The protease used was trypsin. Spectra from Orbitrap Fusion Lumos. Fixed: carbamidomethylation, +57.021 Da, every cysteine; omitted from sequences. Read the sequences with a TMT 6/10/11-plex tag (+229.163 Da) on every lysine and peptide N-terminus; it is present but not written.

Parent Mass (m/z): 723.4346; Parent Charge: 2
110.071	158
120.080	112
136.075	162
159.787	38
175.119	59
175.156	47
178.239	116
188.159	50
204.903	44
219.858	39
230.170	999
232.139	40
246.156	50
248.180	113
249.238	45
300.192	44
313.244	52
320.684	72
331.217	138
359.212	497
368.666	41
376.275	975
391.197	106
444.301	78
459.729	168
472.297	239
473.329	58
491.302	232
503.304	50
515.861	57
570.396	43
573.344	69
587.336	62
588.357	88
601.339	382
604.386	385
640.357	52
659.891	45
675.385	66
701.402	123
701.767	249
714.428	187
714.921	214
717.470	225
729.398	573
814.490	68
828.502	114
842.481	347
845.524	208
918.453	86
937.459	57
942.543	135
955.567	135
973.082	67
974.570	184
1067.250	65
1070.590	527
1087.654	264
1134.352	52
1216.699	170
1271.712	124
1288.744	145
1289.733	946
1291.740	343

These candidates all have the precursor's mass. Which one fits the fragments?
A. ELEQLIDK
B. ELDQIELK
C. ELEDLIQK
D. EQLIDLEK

The answer is A. Matched b and y fragment ions: 14 for A, 6 for B, 9 for C and 4 for D.

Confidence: high
Ion assignments: y1 at 376.28, y2 at 491.30, y3 at 604.39, y4 at 717.47, y5 at 845.52, y6 at 974.57, y7 at 1087.65, b1 at 359.21, b2 at 472.30, b3 at 601.34, b4 at 729.40, b5 at 842.48, b6 at 955.57, b7 at 1070.59, y5-NH3 at 828.50, a1 at 331.22, a2 at 444.30, a3 at 573.34, a4 at 701.40, a5 at 814.49, parent-H2O²⁺ at 714.43, parent-NH3²⁺ at 714.92, cleaved tag at 230.17